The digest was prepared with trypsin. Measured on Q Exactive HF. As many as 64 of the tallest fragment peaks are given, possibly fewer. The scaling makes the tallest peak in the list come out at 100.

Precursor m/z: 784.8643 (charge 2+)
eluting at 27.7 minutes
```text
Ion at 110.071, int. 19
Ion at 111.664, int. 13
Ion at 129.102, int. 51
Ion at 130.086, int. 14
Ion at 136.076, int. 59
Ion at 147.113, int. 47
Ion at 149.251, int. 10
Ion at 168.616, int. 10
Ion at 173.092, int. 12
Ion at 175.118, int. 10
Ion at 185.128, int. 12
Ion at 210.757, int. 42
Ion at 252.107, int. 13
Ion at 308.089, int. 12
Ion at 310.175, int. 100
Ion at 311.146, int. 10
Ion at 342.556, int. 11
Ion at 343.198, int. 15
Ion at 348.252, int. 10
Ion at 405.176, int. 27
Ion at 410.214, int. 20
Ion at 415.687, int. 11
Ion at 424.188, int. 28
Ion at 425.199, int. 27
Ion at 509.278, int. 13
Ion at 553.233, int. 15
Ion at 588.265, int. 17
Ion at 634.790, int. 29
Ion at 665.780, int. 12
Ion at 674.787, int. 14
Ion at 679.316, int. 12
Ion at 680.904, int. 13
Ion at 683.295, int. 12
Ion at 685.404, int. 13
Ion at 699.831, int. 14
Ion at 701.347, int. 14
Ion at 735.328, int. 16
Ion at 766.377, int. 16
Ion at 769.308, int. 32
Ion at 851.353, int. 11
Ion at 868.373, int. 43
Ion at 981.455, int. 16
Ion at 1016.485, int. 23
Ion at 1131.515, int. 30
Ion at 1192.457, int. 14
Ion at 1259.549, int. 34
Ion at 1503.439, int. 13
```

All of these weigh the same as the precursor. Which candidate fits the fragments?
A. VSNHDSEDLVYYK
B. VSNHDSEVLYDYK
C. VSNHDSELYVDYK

Option B, VSNHDSEVLYDYK.

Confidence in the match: 99%
Labelled peaks: 147.113 is y1, 310.175 is y2, 425.199 is y3, 588.265 is y4, 701.347 is y5, 1016.485 is y8, 1131.515 is y9, 634.790 is y10++, 735.328 is y12++, 553.233 is b5, 769.308 is b7, 868.373 is b8, 981.455 is b9, 1259.549 is b11, 129.102 is y1-H2O, 130.086 is y1-NH3, 683.295 is y11-NH3++, 851.353 is b8-NH3, 252.107 is NH internal, 110.071 is H immonium, 136.076 is Y immonium